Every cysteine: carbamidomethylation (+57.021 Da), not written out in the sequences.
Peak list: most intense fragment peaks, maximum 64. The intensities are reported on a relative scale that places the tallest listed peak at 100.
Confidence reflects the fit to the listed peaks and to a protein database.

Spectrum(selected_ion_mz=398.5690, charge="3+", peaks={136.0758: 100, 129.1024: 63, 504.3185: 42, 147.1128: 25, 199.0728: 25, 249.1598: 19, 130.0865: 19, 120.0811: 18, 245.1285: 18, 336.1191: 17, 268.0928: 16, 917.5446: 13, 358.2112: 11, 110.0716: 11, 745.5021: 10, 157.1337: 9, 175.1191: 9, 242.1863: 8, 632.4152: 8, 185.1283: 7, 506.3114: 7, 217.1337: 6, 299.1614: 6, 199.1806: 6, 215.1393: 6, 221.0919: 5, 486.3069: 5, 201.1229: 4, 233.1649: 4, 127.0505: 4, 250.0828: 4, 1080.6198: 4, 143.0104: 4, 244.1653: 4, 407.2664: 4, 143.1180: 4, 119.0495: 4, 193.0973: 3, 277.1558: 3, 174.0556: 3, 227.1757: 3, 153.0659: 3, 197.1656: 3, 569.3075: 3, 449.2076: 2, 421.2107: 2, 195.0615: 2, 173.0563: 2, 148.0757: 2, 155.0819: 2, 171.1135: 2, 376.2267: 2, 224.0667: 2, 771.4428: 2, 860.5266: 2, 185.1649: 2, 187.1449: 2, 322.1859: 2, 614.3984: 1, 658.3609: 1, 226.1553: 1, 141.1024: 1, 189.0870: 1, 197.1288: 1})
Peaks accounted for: 120.0811 (F immonium), 129.1024 (y1-H2O), 130.0865 (y1-NH3), 136.0758 (Y immonium), 147.1128 (y1), 173.0563 (GD internal), 193.0973 (YG-CO internal), 217.1337 (PF-CO internal), 221.0919 (YG internal), 226.1553 (KP internal), 242.1863 (y2-H2O), 245.1285 (PF internal), 249.1598 (a2), 277.1558 (b2), 336.1191 (YGD internal), 358.2112 (PFL internal), 407.2664 (y3), 421.2107 (a4), 449.2076 (b4), 486.3069 (y4-H2O), 504.3185 (y4), 632.4152 (y5), 745.5021 (y6), 860.5266 (y7), 917.5446 (y8), 1080.6198 (y9)
Possible peptides:
- LYGDLKPFLK - 0.99
Mods: none; Elemental formula: C59H92N12O14; Explained intensity: 71%; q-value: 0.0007; Order taken from the database: F8-L9

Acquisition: Species in the dataset: Spodoptera frugiperda and Trichoplusia ni. Sample conditions: strain: Sf21; material: cells; extract: tryptic peptides, high pH reversed-phase prefractionated; method: MaxQuant Andromeda peak list, HCD FTMS. The proteins were cleaved with trypsin. Multiply charged fragments may be listed at their singly charged m/z, since the data were charge-deconvoluted.